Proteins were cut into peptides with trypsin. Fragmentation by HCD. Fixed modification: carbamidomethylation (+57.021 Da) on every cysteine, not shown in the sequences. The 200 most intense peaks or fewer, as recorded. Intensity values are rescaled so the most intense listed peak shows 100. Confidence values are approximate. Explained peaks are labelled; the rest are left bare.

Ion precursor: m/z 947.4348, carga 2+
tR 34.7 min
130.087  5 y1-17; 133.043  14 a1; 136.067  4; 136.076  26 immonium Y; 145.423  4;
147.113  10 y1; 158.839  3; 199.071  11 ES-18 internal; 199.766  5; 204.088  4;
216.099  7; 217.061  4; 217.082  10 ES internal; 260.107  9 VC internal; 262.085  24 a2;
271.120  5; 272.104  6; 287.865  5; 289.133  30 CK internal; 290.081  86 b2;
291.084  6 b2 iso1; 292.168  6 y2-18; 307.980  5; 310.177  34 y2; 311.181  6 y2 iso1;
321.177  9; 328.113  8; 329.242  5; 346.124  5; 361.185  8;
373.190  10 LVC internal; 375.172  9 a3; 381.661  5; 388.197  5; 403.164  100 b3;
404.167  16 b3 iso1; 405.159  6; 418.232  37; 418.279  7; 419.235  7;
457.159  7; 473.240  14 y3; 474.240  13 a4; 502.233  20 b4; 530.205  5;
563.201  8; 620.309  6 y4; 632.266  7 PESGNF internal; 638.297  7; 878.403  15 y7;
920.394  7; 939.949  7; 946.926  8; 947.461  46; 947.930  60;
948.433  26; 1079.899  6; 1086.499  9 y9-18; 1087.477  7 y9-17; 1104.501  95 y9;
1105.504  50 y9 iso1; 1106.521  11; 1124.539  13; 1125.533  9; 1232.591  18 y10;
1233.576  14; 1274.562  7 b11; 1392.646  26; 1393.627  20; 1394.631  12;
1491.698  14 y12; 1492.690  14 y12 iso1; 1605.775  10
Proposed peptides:
#1 CELVCKPESGNFYYK | 0.99
Modified residues: only the fixed ones; Formula: C84H124N20O26S2; Theoretical neutral mass: 1892.8437 Da; Mass error: +6.0 ppm; Intensity explained: 61%